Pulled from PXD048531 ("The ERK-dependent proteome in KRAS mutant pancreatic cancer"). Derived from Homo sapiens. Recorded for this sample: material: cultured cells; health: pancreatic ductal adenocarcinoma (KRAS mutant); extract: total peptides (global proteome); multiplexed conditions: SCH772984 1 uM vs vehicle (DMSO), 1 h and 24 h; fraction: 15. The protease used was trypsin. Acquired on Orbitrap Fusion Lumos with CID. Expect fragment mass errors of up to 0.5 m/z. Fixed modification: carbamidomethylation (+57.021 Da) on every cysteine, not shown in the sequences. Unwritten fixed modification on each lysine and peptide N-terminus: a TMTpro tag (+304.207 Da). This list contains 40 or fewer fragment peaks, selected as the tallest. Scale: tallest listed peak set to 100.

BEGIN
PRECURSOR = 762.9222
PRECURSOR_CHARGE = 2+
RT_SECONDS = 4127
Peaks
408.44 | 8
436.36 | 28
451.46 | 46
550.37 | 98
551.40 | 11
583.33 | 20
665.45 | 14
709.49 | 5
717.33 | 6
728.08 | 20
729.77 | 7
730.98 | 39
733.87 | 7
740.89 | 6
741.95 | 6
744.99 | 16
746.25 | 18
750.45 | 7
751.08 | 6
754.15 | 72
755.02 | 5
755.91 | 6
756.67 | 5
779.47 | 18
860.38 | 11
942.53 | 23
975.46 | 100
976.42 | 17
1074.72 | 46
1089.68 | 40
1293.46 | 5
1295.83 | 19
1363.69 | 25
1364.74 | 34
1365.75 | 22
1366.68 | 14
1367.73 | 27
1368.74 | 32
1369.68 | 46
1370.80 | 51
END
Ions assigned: 451.46 y1, 550.37 y2, 665.45 y3, 779.47 y4, 942.53 y5, 1089.68 y6, 436.36 b1, 583.33 b2, 746.25 b3, 860.38 b4, 975.46 b5, 1074.72 b6, 408.44 a1, 754.15 precursor-18(2+), 551.40 y2 13C, 976.42 b5 13C
What it could be:
1. MFYNDVK (very strong)
Molecular formula: C58[13C]14H111N11[15N]4O18S | Monoisotopic mass: 1523.8303 Da | Error: -0.3 ppm | Intensity explained: 58% | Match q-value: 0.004 | Protein match: Structural maintenance of chromosomes flexible hinge domain-containing protein 1 (SMCHD1, A6NHR9) | Position in protein: 1612-1618 | Organism: Homo sapiens | Observed mass: 1523.830 Da | Specificity: one end was not made by the enzyme | Order not fixed by the main ion series: none